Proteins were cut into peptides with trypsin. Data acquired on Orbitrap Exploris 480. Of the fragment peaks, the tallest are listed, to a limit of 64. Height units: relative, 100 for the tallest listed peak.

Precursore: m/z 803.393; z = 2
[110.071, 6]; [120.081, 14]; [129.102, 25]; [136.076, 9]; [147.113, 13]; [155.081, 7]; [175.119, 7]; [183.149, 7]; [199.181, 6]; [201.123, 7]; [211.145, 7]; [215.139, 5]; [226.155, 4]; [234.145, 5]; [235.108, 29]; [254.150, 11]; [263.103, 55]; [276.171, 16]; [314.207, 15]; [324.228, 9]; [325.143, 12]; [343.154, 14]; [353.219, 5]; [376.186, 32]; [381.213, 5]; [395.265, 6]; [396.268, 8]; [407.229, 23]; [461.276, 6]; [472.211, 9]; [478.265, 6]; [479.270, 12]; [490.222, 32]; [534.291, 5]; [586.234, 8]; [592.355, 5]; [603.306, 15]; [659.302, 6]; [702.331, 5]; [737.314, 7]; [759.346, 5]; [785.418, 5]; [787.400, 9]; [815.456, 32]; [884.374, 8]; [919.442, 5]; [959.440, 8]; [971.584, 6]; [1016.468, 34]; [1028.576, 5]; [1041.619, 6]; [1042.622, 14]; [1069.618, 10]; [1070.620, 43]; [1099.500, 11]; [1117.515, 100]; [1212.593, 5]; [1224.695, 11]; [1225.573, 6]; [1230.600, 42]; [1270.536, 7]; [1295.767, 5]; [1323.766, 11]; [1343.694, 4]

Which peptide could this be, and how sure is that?
DFLITGGDKYDFSK (confidence 0.99)

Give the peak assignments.
120.08: imm. F
129.10: y1-H2O+
136.08: imm. Y
147.11: y1+
215.14: int(IT)
234.15: y2+
235.11: a2+
263.10: b2+
376.19: b3+
381.21: y3+
659.30: y5+
787.40: y6+
959.44: y8+
1016.47: y9+
1099.50: y10-H2O+
1117.52: y10+
1212.59: y11-H2O+
1225.57: b11+
1230.60: y11+
1343.69: y12+

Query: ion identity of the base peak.
mz=1117.515; ion=y10+; description=the last 10 residues (TGGDKYDFSK), charge 1+

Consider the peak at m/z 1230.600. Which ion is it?
m/z 1230.600 is labelled y11+, which refers to the last 11 residues (ITGGDKYDFSK), charge 1+.